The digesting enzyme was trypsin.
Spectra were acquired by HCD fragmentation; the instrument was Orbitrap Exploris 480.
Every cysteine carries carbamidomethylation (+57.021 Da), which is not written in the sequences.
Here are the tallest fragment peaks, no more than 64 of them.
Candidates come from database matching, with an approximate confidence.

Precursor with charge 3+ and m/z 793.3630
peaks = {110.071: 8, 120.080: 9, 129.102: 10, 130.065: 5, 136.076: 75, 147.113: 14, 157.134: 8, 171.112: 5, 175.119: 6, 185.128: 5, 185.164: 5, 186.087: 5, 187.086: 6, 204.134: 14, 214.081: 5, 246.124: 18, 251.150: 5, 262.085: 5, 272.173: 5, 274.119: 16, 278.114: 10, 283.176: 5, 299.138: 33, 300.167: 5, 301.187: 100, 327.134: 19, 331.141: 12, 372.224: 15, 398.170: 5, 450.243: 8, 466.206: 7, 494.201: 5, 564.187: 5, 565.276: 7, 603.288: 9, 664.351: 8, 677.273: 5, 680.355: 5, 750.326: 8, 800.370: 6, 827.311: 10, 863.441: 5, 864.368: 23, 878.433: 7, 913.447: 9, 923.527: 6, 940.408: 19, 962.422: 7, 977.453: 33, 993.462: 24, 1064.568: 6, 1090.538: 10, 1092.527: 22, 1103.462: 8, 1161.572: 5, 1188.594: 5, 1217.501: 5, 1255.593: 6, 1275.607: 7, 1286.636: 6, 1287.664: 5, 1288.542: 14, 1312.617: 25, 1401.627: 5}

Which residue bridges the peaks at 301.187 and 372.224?
A residue mass of 71.037, that of alanine (A), matches the observed gap of 71.037.

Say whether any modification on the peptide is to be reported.
Yes, it carries oxidation on M16.

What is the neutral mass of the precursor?
Multiplying (m/z − 1.00728) by 3 gives a neutral mass of 2377.067 Da.

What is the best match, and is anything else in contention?
YYAGADADLYNAILNM[Oxidation]CAAPGK
Reliability: 0.99

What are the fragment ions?
- 129.102: y1-H2O
- 136.076: imm(Y)
- 147.113: y1
- 157.134: internal-AI-CO
- 185.128: internal-AI
- 186.087: internal-NA
- 204.134: y2
- 262.085: internal-NM[Oxidation]
- 278.114: internal-YN
- 283.176: y3-H2O
- 299.138: a2
- 301.187: y3
- 327.134: b2
- 372.224: y4
- 398.170: b3
- 603.288: y6
- 750.326: y7
- 800.370: y8-CH4SO
- 827.311: b8
- 864.368: y8
- 940.408: b9
- 977.453: y9
- 1090.538: y10
- 1103.462: b10
- 1161.572: y11
- 1217.501: b11
- 1275.607: y12
- 1288.542: b12
- 1401.627: b13
Looks chimeric with: SWGYVDDVVDGFAR/2 at m/z 793.37, with y1 175.119, b2 274.119, b3 331.141, y4 450.243, b4 494.201, y5 565.276, y8 878.433, y9 993.462, y10 1092.527, y11 1255.593, y12 1312.617